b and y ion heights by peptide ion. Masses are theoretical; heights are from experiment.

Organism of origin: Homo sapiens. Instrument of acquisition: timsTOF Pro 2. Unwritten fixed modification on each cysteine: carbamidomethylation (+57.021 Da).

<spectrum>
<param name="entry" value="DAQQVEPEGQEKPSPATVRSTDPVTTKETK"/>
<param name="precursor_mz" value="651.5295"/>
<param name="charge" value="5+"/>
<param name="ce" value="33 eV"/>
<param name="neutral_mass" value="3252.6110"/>
<mz>248.160 303.676 315.130 443.188 452.261 542.257 606.346 707.393 806.462 896.921 897.395 903.515 909.484 958.010 1119.589 1292.167</mz>
<intensity>67 55 72 33 100 87 45 31 42 61 22 62 58 93 28 71</intensity>
<label>"y2" "y5(2+)" "b3" "b4" "y8(2+)" "b5" "y5" "y6" "y7" "b17(2+)" "b8" "y8" "y17(2+)" "y18(2+)" "y10" "y24(2+)"</label>
</spectrum>

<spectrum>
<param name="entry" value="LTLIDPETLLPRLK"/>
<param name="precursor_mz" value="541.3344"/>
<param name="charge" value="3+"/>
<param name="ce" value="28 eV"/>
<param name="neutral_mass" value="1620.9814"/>
<mz>215.139 328.223 416.298 420.787 441.307 485.308 513.351 533.835 556.334 591.348 626.435 647.890 704.432 739.519 754.956 782.429 840.567 883.477 969.609 996.561 1066.662 1181.689 1294.773</mz>
<intensity>38 28 38 29 35 41 100 87 17 95 68 82 99 38 49 57 30 14 35 31 31 3 9</intensity>
<label>"b2" "b3" "y3" "y7(2+)" "b4" "y8(2+)" "y4" "y9(2+)" "b5" "y10(2+)" "y5" "y11(2+)" "y12(2+)" "y6" "y13(2+)" "b7" "y7" "b8" "y8" "b9" "y9" "y10" "y11"</label>
</spectrum>

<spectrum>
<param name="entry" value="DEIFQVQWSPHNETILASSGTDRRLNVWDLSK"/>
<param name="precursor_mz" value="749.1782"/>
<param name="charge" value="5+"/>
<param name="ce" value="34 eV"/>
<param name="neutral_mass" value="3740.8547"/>
<mz>234.145 245.077 358.161 633.288 643.870 732.356 741.344 747.404 902.969 959.511 1188.119</mz>
<intensity>46 100 11 33 51 18 34 20 39 38 28</intensity>
<label>"y2" "b2" "b3" "b5" "y10(2+)" "b6" "b12(2+)" "y6" "y16(2+)" "y17(2+)" "y21(2+)"</label>
</spectrum>

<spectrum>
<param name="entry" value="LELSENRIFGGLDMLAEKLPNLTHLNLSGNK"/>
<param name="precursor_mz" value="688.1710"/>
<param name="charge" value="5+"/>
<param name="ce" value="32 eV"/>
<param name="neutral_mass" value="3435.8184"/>
<mz>243.134 356.218 405.209 441.743 518.293 654.357 710.899 722.875 745.420 774.946 788.395 839.468 842.437 874.986 880.456 882.479 931.528 955.521 983.527 997.049 1054.562 1168.126 1171.115 1420.791</mz>
<intensity>18 36 49 45 42 52 53 31 100 84 48 45 31 42 36 37 25 27 8 36 16 13 22 22</intensity>
<label>"b2" "b3" "y4" "y8(2+)" "y5" "y12(2+)" "y13(2+)" "b13(2+)" "y7" "y14(2+)" "b14(2+)" "y15(2+)" "b7" "y16(2+)" "b16(2+)" "y8" "y17(2+)" "b8" "y9" "y18(2+)" "y19(2+)" "y22(2+)" "b21(2+)" "y13"</label>
</spectrum>

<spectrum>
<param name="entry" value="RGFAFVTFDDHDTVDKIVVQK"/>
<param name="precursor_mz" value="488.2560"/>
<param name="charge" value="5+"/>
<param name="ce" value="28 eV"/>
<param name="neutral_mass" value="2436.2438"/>
<mz>275.171 361.198 374.240 415.261 432.235 473.308 579.304 586.392 641.362 678.372 714.487 756.389 829.514 829.923 1029.630 1144.657</mz>
<intensity>41 49 19 88 100 55 90 74 31 38 33 75 41 53 63 15</intensity>
<label>"y2" "b3" "y3" "y7(2+)" "b4" "y4" "b5" "y5" "y11(2+)" "b6" "y6" "y13(2+)" "y7" "y14(2+)" "y9" "y10"</label>
</spectrum>

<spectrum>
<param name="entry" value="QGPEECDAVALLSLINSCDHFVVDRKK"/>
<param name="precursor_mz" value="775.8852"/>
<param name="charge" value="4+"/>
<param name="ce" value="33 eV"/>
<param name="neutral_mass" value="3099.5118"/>
<mz>412.183 546.336 645.404 695.848 701.256 744.473 752.870 809.412 816.283 865.954 887.320 891.541 909.470 966.012 986.388 1022.554 1028.600 1057.426 1058.073 1143.627 1170.510 1370.626 1390.690</mz>
<intensity>47 55 40 53 32 37 73 57 30 44 82 52 71 100 35 45 36 47 67 43 31 25 46</intensity>
<label>"b4" "y4" "y5" "y11(2+)" "b6" "y6" "y12(2+)" "y13(2+)" "b7" "y14(2+)" "b8" "y7" "y15(2+)" "y16(2+)" "b9" "y17(2+)" "y8" "b10" "y18(2+)" "y9" "b11" "b13" "y11"</label>
</spectrum>

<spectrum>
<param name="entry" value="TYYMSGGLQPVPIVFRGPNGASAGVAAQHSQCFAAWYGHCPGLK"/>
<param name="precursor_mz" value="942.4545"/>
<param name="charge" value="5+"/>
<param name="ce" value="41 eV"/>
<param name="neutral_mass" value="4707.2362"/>
<mz>265.118 414.271 428.182 559.222 574.302 646.254 760.297 847.882 873.381 931.445 1001.440 1039.530 1094.994 1188.562 1197.561 1211.105 1252.073</mz>
<intensity>57 21 41 36 100 25 19 51 34 25 37 43 42 43 29 26 35</intensity>
<label>"b2" "y4" "b3" "b4" "y5" "b5" "b7" "y14(2+)" "b8" "y8" "b9" "b19(2+)" "y19(2+)" "y10" "b11" "b24(2+)" "y23(2+)"</label>
</spectrum>

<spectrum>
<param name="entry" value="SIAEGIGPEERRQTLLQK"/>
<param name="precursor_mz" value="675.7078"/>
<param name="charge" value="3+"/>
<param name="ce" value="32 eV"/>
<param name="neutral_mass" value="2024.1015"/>
<mz>272.160 401.203 458.225 586.349 628.330 699.397 727.907 784.449 812.960 875.976 877.481 913.000 940.005 969.542</mz>
<intensity>8 20 18 21 12 20 17 18 27 21 52 100 43 14</intensity>
<label>"b3" "b4" "b5" "y9(2+)" "b7" "y11(2+)" "y12(2+)" "y13(2+)" "y14(2+)" "b16(2+)" "y15(2+)" "y16(2+)" "b17(2+)" "y17(2+)"</label>
</spectrum>

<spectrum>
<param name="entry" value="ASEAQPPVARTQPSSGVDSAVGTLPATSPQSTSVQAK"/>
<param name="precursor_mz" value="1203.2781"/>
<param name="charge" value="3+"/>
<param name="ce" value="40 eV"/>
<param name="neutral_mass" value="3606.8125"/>
<mz>633.357 651.338 832.424 945.500 1047.016 1097.540 1154.082 1186.601 1204.617 1288.651 1301.670</mz>
<intensity>39 71 99 35 86 100 50 85 76 71 35</intensity>
<label>"y6" "y13(2+)" "b17(2+)" "y9" "b22(2+)" "b23(2+)" "b24(2+)" "y25(2+)" "y12" "b27(2+)" "y13"</label>
</spectrum>

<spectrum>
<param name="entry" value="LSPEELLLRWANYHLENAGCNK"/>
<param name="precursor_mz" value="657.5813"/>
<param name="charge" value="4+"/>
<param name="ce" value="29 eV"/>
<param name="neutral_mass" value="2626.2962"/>
<mz>549.245 663.288 792.331 866.902 905.415 1165.571</mz>
<intensity>45 55 61 100 48 8</intensity>
<label>"y5" "y6" "y7" "y14(2+)" "y8" "y19(2+)"</label>
</spectrum>

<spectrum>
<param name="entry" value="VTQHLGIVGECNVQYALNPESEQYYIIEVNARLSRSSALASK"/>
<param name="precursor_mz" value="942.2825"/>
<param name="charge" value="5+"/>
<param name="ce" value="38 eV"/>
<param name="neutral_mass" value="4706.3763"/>
<mz>466.241 579.325 636.346 654.822 749.430 768.385 849.917 851.484 885.436 941.978 1047.526 1135.119 1194.594</mz>
<intensity>37 35 45 100 51 61 74 68 52 26 52 47 7</intensity>
<label>"b4" "b5" "b6" "b12(2+)" "b7" "b14(2+)" "b15(2+)" "y16(2+)" "b16(2+)" "b17(2+)" "b19(2+)" "y20(2+)" "b11"</label>
</spectrum>

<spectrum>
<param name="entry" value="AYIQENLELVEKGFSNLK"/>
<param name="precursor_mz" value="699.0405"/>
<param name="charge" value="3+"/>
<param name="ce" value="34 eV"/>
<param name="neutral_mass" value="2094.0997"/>
<mz>235.108 348.192 461.272 476.250 511.287 567.830 605.293 632.351 665.362 688.893 719.336 745.914 793.457 810.436 874.465 922.499 931.007 961.463 1012.539 1021.568 1134.652 1263.694</mz>
<intensity>46 25 22 23 31 37 22 22 32 27 11 38 15 100 27 30 31 17 14 11 14 16</intensity>
<label>"b2" "b3" "y4" "b4" "y9(2+)" "y10(2+)" "b5" "y11(2+)" "y6" "y12(2+)" "b6" "y13(2+)" "y7" "y14(2+)" "y15(2+)" "y8" "y16(2+)" "b8" "y17(2+)" "y9" "y10" "y11"</label>
</spectrum>